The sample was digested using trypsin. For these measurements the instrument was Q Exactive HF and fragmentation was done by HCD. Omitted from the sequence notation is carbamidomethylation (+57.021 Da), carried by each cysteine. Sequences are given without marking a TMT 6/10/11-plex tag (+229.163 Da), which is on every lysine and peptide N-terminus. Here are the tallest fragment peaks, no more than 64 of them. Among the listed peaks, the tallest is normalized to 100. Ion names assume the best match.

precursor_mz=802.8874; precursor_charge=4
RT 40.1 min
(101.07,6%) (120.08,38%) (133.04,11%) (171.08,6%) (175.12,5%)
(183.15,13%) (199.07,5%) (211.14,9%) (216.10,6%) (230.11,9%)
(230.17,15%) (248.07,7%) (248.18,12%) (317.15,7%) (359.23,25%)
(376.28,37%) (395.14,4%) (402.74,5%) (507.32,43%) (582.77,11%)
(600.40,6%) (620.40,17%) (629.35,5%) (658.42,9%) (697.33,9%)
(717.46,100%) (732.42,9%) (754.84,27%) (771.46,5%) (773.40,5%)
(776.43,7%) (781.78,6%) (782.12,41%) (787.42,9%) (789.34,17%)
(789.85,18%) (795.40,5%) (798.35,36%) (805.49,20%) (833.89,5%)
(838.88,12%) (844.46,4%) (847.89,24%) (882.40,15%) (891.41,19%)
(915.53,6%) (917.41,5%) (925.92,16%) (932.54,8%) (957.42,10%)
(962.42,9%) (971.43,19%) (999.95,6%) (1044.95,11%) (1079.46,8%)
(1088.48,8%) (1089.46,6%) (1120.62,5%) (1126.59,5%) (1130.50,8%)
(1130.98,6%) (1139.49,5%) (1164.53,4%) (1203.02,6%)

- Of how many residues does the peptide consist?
  The peptide has 23 residues.

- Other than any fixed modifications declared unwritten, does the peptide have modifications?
  The answer is no.

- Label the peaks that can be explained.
  717.46 y4+
507.32 y2+
120.08 Imm-F
376.28 y1+
798.35 b11++
754.84 b10++
359.23 y4++
847.89 b12++
891.41 b13++
971.43 b14++
789.85 b11-NH3++
789.34 b11-H2O++
620.40 y3+
230.17 intact tag
882.40 b13-H2O++
183.15 internal PL-CO
838.88 b12-H2O++
1044.95 b15++
133.04 Imm-C(cam)
582.77 b7++
697.33 b9++
962.42 b14-H2O++
211.14 internal PL
230.11 internal TQ
1088.48 b16++
932.54 y6+
1079.46 b16-H2O++
317.15 internal STQ
248.07 internal SC
216.10 internal QS
915.53 y6-NH3+
1203.02 b18++
600.40 b3+
101.07 Imm-Q
402.74 y5++
1120.62 y8+
1164.53 b7+
395.14 internal SCF

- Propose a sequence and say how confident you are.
  TLRECCDTQDSVSCFSTQSPLMK (confidence 99%)

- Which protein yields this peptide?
  Vitamin D-binding protein (Gc, P04276), residues 371 to 393.